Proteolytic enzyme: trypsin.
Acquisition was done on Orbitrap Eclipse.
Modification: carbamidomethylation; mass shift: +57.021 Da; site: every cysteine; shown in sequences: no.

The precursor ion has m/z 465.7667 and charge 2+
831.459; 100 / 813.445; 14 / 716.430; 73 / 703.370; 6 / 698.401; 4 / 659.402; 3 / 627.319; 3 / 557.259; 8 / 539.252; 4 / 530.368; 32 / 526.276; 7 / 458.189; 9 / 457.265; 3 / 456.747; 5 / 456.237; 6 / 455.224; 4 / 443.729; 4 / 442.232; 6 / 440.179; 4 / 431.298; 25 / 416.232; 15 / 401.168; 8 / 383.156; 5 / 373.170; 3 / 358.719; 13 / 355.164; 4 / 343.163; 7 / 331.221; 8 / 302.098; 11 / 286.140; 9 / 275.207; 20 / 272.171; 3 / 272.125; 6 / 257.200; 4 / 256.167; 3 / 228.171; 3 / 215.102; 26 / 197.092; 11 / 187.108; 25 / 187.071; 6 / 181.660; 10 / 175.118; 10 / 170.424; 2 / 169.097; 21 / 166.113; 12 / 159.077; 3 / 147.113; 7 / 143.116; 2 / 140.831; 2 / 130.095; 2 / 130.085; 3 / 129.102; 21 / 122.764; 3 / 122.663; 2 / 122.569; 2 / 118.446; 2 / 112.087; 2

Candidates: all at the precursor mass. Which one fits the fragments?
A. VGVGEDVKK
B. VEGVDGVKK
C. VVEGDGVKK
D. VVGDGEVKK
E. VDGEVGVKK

Option E.

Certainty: 99%
Peaks accounted for: 129.102 is y1-H2O, 130.085 is y1-NH3, 147.113 is y1, 159.077 is internal GE-CO, 187.071 is internal GE, 187.108 is a2, 197.092 is b2-H2O, 215.102 is b2, 228.171 is internal VK, 256.167 is internal VGV, 257.200 is y2-H2O, 272.125 is b3, 275.207 is y2, 286.140 is internal GEV, 302.098 is internal DGE, 343.163 is internal GEVG, 358.719 is y7^2+, 373.170 is a4, 383.156 is b4-H2O, 401.168 is b4, 416.232 is y8^2+, 431.298 is y4, 530.368 is y5, 539.252 is b6-H2O, 557.259 is b6, 659.402 is y6, 716.430 is y7, 813.445 is y8-H2O, 831.459 is y8